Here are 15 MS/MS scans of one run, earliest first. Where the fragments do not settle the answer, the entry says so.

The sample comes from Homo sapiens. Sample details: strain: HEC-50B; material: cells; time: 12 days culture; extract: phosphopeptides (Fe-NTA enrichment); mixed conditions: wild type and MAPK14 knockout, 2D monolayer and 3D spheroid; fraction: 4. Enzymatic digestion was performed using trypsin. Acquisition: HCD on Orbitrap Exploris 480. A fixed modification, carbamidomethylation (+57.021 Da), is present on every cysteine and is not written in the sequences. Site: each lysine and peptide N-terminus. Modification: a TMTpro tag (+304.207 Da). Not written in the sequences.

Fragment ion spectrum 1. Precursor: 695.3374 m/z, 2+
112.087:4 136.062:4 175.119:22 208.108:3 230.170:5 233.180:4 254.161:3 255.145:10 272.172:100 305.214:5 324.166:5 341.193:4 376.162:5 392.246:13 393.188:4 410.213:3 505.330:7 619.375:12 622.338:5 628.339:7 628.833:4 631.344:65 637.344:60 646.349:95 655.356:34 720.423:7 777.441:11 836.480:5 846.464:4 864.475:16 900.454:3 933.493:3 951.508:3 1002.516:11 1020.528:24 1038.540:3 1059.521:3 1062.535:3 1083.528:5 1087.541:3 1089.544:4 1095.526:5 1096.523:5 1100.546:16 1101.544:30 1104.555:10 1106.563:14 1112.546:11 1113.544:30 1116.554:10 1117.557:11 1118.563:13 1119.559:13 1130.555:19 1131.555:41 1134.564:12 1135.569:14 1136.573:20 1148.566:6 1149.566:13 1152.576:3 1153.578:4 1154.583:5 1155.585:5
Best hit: SLNTGSSS(ph)PR
Est. probability: 99%
Interpreted peaks: 112.087 immonium R-NH3; 175.119 y1; 254.161 y2-H2O; 255.145 y2-NH3; 272.172 y2; 305.214 cleaved tag; 341.193 y3-H3PO4; 392.246 b1; 505.330 b2; 619.375 b3; 646.349 prec-H3PO4^2; 720.423 b4; 777.441 b5; 836.480 a6; 846.464 b6-H2O; 864.475 b6; 900.454 y9-H3PO4; 933.493 b7-H2O; 951.508 b7; 1020.528 b8-H3PO4

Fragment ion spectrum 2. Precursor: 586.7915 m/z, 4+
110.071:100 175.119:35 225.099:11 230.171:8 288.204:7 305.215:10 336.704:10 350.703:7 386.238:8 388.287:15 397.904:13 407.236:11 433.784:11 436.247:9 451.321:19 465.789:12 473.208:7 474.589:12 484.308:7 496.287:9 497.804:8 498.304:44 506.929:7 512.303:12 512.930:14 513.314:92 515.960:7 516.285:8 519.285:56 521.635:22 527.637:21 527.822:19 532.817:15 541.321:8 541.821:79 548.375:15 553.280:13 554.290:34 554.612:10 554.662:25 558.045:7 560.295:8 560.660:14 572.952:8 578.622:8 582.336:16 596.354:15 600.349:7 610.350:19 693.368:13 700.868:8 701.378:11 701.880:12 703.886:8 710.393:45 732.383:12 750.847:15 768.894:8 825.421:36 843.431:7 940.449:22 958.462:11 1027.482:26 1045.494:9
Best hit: KEESHS(ph)N(deam)DQSPQIR
Est. probability: 90%
Interpreted peaks: 110.071 immonium H; 175.119 y1; 225.099 int. SH; 288.204 y2; 305.215 cleaved tag; 407.236 b5^3; 433.784 b2^2; 496.287 y4-NH3; 498.304 b3^2; 513.314 y4; 532.817 b4-H2O^2; 541.821 b4^2; 582.336 y5-H2O; 600.349 y5; 610.350 b5^2; 710.393 y6-H2O; 825.421 y7-H2O; 843.431 y7; 940.449 y8-H2O; 958.462 y8; 1027.482 y9-H3PO4

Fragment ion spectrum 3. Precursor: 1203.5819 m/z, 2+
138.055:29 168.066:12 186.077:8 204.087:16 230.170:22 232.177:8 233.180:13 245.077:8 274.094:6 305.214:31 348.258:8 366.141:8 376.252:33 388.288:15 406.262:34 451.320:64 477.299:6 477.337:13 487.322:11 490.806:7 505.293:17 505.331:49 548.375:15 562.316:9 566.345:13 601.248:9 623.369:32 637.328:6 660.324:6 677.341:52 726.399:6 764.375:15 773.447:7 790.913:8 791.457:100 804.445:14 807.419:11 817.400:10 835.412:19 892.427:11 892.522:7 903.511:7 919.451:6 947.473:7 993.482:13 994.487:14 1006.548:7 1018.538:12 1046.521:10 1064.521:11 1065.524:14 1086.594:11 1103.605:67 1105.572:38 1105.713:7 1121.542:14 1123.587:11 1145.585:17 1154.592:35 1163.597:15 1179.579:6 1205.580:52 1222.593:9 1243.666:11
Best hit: AEGDSAGTAGT(ph)PGGTPAGDK as its M+1 isotope
Est. probability: 98%
Interpreted peaks: 305.214 cleaved tag; 348.258 a1; 376.252 b1; 451.320 y1; 477.299 a2; 505.293 b2; 562.316 b3; 566.345 y2; 623.369 y3; 677.341 b4; 764.375 b5; 773.447 y5-H2O; 791.457 y5; 807.419 a6; 817.400 b6-H2O; 835.412 b6; 892.427 b7; 993.482 b8; 994.487 b8 13C; 1006.548 y8; 1064.521 b9; 1065.524 b9 13C; 1103.605 y9; 1121.542 b10; 1243.666 y11-H3PO4

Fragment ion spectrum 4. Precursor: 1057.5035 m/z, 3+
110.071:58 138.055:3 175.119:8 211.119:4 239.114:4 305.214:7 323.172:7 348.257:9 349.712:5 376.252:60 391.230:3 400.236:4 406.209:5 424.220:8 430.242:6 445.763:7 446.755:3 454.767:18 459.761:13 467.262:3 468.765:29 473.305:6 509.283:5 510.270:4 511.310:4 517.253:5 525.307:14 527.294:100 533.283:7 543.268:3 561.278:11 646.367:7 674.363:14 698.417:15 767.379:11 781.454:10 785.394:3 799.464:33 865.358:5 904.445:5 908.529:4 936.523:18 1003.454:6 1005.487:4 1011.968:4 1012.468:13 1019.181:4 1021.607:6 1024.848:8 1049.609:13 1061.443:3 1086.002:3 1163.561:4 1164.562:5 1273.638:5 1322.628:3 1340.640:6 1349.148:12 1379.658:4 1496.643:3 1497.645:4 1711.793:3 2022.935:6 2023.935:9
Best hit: APPQTHLPSGASSGTGSASATHGGGS(ph)PPGTR as its M+1 isotope
Est. probability: 90%
Interpreted peaks: 110.071 immonium H; 175.119 y1; 211.119 int. TH-CO; 239.114 int. TH; 305.214 cleaved tag; 323.172 int. PPQ; 348.257 a1; 376.252 b1; 424.220 int. PPQT; 430.242 y4; 459.761 b6-H2O^2; 468.765 b6^2; 473.305 b2; 509.283 y5-H2O; 510.270 y5-NH3; 525.307 b7^2; 527.294 y5; 561.278 int. PPQTH; 674.363 int. PPQTHL; 698.417 b4; 767.379 y9-H3PO4; 781.454 b5-H2O; 799.464 b5; 865.358 y9; 904.445 y10-H3PO4; 908.529 a6; 936.523 b6; 1005.487 y11-H3PO4; 1011.968 y24-H3PO4^2; 1012.468 y24-H3PO4^2 13C; 1021.607 a7; 1049.609 b7; 1163.561 y13-H3PO4; 1164.562 y13-H3PO4 13C; 2022.935 y24-H3PO4; 2023.935 y24-H3PO4 13C

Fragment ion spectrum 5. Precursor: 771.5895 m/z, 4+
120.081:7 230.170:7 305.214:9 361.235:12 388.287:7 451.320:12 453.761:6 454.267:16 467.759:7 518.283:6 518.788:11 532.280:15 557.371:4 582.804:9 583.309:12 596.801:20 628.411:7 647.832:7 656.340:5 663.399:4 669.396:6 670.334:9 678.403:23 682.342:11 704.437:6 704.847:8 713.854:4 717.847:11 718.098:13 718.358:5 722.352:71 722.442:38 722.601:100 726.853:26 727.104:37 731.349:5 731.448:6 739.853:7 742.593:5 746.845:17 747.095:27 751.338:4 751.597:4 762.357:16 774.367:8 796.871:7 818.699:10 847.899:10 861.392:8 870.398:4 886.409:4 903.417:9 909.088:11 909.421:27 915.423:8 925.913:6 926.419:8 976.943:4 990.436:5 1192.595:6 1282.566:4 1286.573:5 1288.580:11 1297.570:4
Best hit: RIACEEEFS(ph)DS(ph)EEEGEGGRK as its M+1 isotope
Est. probability: 99%
Interpreted peaks: 120.081 immonium F; 305.214 cleaved tag; 361.235 y4^2; 451.320 y1; 454.267 y6^2; 467.759 b5^2; 518.788 y7^2; 532.280 b6^2; 557.371 b2-NH3; 583.309 y8^2; 596.801 b7^2; 628.411 b3-NH3; 647.832 y9^2; 670.334 b8^2; 682.342 y10-H3PO4^2; 704.437 y4-NH3; 704.847 b9-H3PO4^2; 739.853 y11-H3PO4^2; 746.845 prec-H3PO4^4; 747.095 prec-H3PO4^4 13C; 762.357 b10-H3PO4^2; 1192.595 b7

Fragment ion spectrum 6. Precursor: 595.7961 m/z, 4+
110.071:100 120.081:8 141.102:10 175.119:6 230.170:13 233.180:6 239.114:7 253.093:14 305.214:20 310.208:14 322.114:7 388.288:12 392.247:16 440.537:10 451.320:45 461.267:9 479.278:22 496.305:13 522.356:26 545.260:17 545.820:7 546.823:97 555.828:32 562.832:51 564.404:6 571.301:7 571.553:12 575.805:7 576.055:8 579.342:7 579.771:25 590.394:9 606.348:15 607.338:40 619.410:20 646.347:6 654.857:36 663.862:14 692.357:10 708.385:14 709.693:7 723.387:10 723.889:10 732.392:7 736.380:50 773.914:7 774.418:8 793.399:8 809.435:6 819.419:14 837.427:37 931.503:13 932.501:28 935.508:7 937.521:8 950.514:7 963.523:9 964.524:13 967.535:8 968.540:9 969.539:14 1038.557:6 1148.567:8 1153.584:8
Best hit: SSQETHDS(ph)PFCLRK
Est. probability: 99%
Interpreted peaks: 110.071 immonium H; 120.081 immonium F; 239.114 int. TH; 253.093 int. HD; 305.214 cleaved tag; 392.247 b1; 451.320 y1; 461.267 b2-H2O; 479.278 b2; 545.260 b7^2; 562.832 y6^2; 571.301 prec-H3PO4^4; 571.553 prec-H3PO4^4 13C; 579.342 a3; 579.771 b8-H3PO4^2; 590.394 y2-NH3; 607.338 b3; 654.857 y8-H3PO4^2; 708.385 a4; 723.387 y9-H3PO4^2; 723.889 y9-H3PO4^2 13C; 736.380 b4; 773.914 y10-H3PO4^2; 774.418 y10-H3PO4^2 13C; 809.435 a5; 819.419 b5-H2O; 837.427 b5

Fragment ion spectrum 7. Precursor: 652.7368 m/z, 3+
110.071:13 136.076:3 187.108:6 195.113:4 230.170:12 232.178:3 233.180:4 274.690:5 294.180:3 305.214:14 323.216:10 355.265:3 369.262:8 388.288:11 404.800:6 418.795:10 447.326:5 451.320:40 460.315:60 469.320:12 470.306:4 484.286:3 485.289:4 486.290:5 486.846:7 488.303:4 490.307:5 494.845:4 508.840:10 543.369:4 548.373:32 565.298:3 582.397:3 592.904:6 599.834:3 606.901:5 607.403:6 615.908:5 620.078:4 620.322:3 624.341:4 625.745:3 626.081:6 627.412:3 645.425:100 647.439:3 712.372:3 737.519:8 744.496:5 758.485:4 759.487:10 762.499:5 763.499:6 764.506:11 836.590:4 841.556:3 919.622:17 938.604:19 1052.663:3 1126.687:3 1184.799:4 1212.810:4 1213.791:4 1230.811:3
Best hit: KVT(ph)PPVPPK as its M+1 isotope
Est. probability: 99%
Interpreted peaks: 195.113 int. PP; 274.690 y2^2; 294.180 int. PPV; 305.214 cleaved tag; 323.216 y3^2; 369.262 b1^2; 418.795 b2^2; 451.320 y1; 460.315 b3-H3PO4^2; 508.840 b4-H3PO4^2; 548.373 y2; 606.901 b6-H3PO4^2; 607.403 b6-H3PO4^2 13C; 627.412 y3-H2O; 645.425 y3; 737.519 b1; 744.496 y4; 836.590 b2; 841.556 y5; 919.622 b3-H3PO4; 938.604 y6

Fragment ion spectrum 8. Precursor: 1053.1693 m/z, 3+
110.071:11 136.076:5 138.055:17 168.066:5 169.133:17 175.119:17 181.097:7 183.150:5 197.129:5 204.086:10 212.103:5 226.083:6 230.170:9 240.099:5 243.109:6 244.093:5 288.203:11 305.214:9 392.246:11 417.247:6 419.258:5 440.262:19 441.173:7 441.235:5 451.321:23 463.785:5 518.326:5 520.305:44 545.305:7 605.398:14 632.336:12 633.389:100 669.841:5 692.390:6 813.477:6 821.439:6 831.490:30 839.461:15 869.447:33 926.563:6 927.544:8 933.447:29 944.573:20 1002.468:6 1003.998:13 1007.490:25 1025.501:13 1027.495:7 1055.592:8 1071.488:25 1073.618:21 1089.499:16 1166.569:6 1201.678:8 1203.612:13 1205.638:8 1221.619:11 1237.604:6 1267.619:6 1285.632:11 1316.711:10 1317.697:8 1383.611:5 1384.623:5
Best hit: SQLPTLEQDGGTQNPVSS(ph)PGM(ox)SQELR as its M+1 isotope
Est. probability: 95%
Interpreted peaks: 169.133 int. PV-CO; 175.119 y1; 197.129 int. PV; 212.103 int. NP; 243.109 int. QN; 244.093 int. QD; 288.203 y2; 305.214 cleaved tag; 392.246 b1; 417.247 y3; 441.235 int. PTLE; 520.305 b2; 545.305 y4; 605.398 a3; 632.336 y5; 633.389 b3; 813.477 b5-H2O; 831.490 b5; 869.447 y8-CH4SO; 926.563 b6-H2O; 927.544 b6-NH3; 933.447 y8; 944.573 b6; 1002.468 y9-H3PO4; 1073.618 b7; 1089.499 y10-H3PO4; 1201.678 b8; 1285.632 y12-H3PO4; 1316.711 b9

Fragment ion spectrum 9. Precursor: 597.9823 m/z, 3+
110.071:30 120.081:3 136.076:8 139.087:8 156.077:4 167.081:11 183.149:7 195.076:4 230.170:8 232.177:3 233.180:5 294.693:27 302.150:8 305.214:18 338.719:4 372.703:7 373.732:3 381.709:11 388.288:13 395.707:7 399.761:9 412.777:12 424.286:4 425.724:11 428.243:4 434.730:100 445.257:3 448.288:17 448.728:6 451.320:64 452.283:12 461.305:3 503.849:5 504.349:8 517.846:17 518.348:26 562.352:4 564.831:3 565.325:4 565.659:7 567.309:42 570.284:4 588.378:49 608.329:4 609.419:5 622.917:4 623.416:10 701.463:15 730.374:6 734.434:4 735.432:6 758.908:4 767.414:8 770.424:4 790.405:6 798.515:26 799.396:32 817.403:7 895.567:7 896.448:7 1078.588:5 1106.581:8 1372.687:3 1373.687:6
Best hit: FDYS(ph)PPLHK
Est. probability: 99%
Interpreted peaks: 110.071 immonium H; 120.081 immonium F; 136.076 immonium Y; 294.693 y2^2; 305.214 cleaved tag; 399.761 y4^2; 424.286 a1; 445.257 int. PPLH; 448.288 y5^2; 451.320 y1; 452.283 b1; 565.325 prec-H3PO4^3; 565.659 prec-H3PO4^3 13C; 567.309 b2; 588.378 y2; 701.463 y3; 730.374 b3; 798.515 y4; 799.396 b4-H3PO4; 895.567 y5; 896.448 b5-H3PO4; 1106.581 b7-H3PO4

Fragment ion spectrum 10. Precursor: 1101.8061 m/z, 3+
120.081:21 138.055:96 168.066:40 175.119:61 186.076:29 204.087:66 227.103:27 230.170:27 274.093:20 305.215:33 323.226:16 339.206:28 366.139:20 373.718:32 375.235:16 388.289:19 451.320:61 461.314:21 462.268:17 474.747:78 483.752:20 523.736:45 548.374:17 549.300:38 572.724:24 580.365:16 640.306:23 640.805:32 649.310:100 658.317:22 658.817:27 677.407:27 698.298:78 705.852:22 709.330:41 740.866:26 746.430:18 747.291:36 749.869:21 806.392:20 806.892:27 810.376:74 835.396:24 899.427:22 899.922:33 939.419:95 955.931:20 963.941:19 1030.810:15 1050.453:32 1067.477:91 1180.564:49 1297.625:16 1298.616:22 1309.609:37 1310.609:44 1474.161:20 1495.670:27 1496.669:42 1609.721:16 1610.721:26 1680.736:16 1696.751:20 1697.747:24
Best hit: RFS(ph)SS(ph)DFSDLSNGEELQETCSSSLR as its M+1 isotope
Est. probability: 55%
Could also be: RFS(ph)S(ph)SDFSDLSNGEELQETCSSSLR as its M+1 isotope (prob. 40%)
These differ only in where the modification sits.
Interpreted peaks (top candidate): 120.081 immonium F; 175.119 y1; 305.215 cleaved tag; 339.206 b3-H3PO4^2; 375.235 y3; 461.314 b1; 462.268 y4; 523.736 b6-H3PO4^2; 549.300 y5; 572.724 b6^2; 677.407 b3-H3PO4; 698.298 b9-H3PO4^2; 709.330 y6; 747.291 b9^2; 810.376 y7; 939.419 y8; 1050.453 y9-NH3; 1067.477 y9; 1180.564 y10; 1309.609 y11; 1310.609 y11 13C; 1495.670 y13; 1496.669 y13 13C; 1609.721 y14; 1610.721 y14 13C; 1696.751 y15; 1697.747 y15 13C

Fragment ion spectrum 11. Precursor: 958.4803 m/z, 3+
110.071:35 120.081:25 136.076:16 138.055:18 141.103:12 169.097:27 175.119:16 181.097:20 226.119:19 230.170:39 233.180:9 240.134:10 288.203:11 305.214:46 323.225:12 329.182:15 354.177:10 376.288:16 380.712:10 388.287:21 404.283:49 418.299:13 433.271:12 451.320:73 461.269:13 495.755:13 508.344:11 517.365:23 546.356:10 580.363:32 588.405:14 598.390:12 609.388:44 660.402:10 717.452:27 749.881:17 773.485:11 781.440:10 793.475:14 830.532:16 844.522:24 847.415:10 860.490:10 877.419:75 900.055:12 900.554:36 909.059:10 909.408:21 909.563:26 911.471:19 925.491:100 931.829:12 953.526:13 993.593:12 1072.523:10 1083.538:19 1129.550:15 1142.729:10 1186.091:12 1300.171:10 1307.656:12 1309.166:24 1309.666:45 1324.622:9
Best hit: VLAELYVS(ph)DREGSDATGDGTK as its M+2 isotope
Est. probability: 70%
Could also be: VLAELYVSDREGS(ph)DATGDGTK as its M+2 isotope (prob. 20%)
These differ only in where the modification sits.
Interpreted peaks (top candidate): 136.076 immonium Y; 305.214 cleaved tag; 376.288 a1; 404.283 b1; 451.320 y1; 517.365 b2; 588.405 b3; 609.388 y3; 717.452 b4; 781.440 y5; 830.532 b5; 953.526 y7; 993.593 b6; 1324.622 y11-NH3

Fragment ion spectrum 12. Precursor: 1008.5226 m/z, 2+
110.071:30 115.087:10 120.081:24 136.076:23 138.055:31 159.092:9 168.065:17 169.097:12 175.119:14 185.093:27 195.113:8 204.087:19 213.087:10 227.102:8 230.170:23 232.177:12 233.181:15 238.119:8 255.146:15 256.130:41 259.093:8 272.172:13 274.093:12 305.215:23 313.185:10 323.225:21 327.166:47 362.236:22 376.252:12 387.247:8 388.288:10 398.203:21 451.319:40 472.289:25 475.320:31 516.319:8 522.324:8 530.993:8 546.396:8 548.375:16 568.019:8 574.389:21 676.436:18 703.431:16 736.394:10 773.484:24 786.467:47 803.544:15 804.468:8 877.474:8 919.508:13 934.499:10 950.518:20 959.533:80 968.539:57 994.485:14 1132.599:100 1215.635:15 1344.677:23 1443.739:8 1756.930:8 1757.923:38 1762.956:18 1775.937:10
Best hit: GLVET(ph)PTGYIESLPR
Est. probability: 98%
Interpreted peaks: 136.076 immonium Y; 175.119 y1; 238.119 int. PTG-H2O; 255.146 y2-NH3; 256.130 int. PTG; 272.172 y2; 305.215 cleaved tag; 362.236 b1; 472.289 y4; 475.320 b2; 546.396 a3; 574.389 b3; 703.431 b4; 786.467 b5-H3PO4; 877.474 y7; 934.499 y8; 959.533 prec-H3PO4^2; 1132.599 y10; 1215.635 y11-H3PO4; 1344.677 y12-H3PO4; 1443.739 y13-H3PO4

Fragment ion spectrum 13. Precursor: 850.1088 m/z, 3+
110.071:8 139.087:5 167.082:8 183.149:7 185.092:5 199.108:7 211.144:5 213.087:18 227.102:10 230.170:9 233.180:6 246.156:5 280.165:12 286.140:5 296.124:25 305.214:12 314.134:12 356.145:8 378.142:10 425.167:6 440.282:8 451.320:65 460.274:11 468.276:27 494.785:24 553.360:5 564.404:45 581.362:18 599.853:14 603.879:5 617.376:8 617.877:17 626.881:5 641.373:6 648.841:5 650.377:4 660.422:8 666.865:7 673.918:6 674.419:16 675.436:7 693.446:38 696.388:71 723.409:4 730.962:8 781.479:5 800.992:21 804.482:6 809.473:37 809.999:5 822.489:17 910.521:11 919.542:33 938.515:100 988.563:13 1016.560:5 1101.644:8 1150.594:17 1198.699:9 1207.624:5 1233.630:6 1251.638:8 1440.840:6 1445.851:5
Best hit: YIDLEPDTPLS(ph)PEELK as its M+1 isotope
Est. probability: 99%
Interpreted peaks: 183.149 int. PL-CO; 185.092 int. PD-CO; 199.108 int. TP; 211.144 int. PL; 213.087 int. PD; 227.102 int. EP; 296.124 int. PDT-H2O; 305.214 cleaved tag; 314.134 int. PDT; 356.145 int. PEE; 378.142 int. PLS(ph); 440.282 a1; 451.320 y1; 460.274 y5^2; 468.276 b1; 494.785 y6-H3PO4^2; 564.404 y2; 581.362 b2; 599.853 y8-H3PO4^2; 648.841 y8^2; 650.377 y9-H3PO4^2; 675.436 y3-H2O; 693.446 y3; 696.388 b3; 781.479 a4; 804.482 y4-H2O; 809.473 b4; 822.489 y4; 910.521 a5; 919.542 y5; 938.515 b5; 988.563 y6-H3PO4; 1101.644 y7-H3PO4; 1150.594 b7; 1198.699 y8-H3PO4; 1233.630 b8-H2O; 1251.638 b8

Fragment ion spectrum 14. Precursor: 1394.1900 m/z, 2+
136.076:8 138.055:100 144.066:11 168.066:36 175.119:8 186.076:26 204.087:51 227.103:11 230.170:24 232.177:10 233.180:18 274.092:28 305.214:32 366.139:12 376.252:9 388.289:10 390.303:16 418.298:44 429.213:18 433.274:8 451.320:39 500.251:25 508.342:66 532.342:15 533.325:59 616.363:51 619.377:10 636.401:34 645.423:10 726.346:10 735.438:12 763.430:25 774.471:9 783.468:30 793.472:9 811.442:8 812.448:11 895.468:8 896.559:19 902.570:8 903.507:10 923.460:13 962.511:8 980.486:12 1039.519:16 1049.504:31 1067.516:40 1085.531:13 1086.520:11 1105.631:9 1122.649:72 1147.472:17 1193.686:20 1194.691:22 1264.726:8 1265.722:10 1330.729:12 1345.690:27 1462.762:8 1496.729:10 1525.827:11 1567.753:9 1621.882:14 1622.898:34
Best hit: LDT(ph)FCGSPPYAAPELFQGK as its M+1 isotope
Est. probability: 99%
Interpreted peaks: 136.076 immonium Y; 227.103 int. PE; 305.214 cleaved tag; 390.303 a1; 418.298 b1; 429.213 int. PPYA; 451.320 y1; 500.251 int. PPYAA; 508.342 y2; 533.325 b2; 616.363 b3-H3PO4; 619.377 y3-NH3; 636.401 y3; 763.430 b4-H3PO4; 783.468 y4; 811.442 y12^2; 896.559 y5; 923.460 b5-H3PO4; 980.486 b6-H3PO4; 1067.516 b7-H3PO4; 1105.631 y7-NH3; 1122.649 y7; 1147.472 b7-H2O; 1193.686 y8; 1194.691 y8 13C; 1264.726 y9; 1265.722 y9 13C; 1621.882 y12; 1622.898 y12 13C

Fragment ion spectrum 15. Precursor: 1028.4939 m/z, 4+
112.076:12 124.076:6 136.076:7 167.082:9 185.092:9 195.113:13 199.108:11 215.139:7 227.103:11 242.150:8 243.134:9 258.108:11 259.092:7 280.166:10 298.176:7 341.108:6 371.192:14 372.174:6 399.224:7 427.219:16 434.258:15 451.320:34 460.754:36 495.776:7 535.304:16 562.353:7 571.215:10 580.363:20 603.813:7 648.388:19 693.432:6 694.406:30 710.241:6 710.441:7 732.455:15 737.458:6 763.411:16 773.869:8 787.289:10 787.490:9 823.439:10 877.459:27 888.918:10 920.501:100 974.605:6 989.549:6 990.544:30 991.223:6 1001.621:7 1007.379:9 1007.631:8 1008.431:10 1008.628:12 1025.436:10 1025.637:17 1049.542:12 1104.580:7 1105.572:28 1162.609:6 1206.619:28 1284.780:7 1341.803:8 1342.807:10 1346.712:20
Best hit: ETIN(deam)NLDT(ph)SSSDFTILQEIEEPSLEPENEK
Est. probability: 85%
Interpreted peaks: 167.082 int. PS-H2O; 185.092 int. PS; 199.108 int. EP-CO; 215.139 int. TI; 227.103 int. EP; 242.150 int. LQ; 243.134 int. EI; 258.108 int. QE; 259.092 int. EE; 280.166 int. PSL-H2O; 298.176 int. PSL; 371.192 int. LQE; 372.174 int. EIE; 427.219 int. EPSL; 434.258 b1; 451.320 y1; 460.754 y5^2; 535.304 b2; 562.353 y2-H2O; 580.363 y2; 648.388 b3; 694.406 y3; 763.411 b4; 877.459 b5; 920.501 y5; 990.544 b6; 1049.542 y6; 1105.572 b7; 1346.712 y9